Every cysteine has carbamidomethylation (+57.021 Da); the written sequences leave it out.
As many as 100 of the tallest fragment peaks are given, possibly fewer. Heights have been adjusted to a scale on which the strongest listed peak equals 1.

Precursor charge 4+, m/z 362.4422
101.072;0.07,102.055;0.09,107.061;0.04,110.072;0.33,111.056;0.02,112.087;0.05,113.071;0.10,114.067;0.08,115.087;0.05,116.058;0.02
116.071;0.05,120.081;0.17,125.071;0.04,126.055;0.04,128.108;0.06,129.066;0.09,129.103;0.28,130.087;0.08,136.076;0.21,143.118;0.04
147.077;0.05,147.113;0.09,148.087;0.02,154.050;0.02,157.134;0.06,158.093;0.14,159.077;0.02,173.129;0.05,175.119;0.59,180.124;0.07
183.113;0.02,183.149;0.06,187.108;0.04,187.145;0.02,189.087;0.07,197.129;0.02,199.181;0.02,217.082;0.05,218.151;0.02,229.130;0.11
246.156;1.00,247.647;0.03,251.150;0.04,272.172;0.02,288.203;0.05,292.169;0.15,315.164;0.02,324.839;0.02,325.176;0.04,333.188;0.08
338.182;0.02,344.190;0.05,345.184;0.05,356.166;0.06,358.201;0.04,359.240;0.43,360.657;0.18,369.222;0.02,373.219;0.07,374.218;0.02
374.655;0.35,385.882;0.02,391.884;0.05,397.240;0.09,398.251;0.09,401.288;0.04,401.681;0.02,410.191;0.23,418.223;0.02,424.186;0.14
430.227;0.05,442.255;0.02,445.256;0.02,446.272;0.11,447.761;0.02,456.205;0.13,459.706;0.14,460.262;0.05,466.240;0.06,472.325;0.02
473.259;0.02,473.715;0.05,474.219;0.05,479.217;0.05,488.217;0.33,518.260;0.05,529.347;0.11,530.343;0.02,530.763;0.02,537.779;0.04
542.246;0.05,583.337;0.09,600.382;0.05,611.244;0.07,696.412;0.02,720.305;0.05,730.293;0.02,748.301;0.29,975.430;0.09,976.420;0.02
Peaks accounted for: {"175.119": "y1", "246.156": "y2", "359.240": "y3", "180.124": "y3 2+", "472.325": "y4", "529.347": "y5", "600.382": "y6", "217.082": "b2", "611.244": "b5", "748.301": "b6", "374.655": "b6 2+", "424.186": "b7 2+", "459.706": "b8 2+", "975.430": "b9", "488.217": "b9 2+", "158.093": "y1-NH3", "229.130": "y2-NH3", "730.293": "b6-H2O", "479.217": "b9-H2O 2+", "189.087": "a2", "720.305": "a6", "129.066": "internal-AG", "101.072": "immonium Q", "102.055": "immonium E", "110.072": "immonium H", "112.087": "immonium R-NH3"}
Call: SEQHEHVAGLLAR (prob. 99%)
Calculated mass: 1445.7375 Da; Precursor error: +1.5 ppm; Share of listed intensity explained: 53%; Source protein: Death-associated protein kinase 1 (DAPK1, P53355); Species: Homo sapiens; Measured neutral mass: 1445.740 Da

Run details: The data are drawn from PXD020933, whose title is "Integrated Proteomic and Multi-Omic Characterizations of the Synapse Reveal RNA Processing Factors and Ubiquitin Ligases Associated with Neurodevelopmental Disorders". The study covers Homo sapiens and Mus musculus. Sample details: strain: hiPSC-derived induced neurons; material: induced neurons; time: 3 weeks; extract: postsynaptic density fraction. Proteolytic enzyme: trypsin. Instrument used: Q Exactive. Fragmentation used: HCD.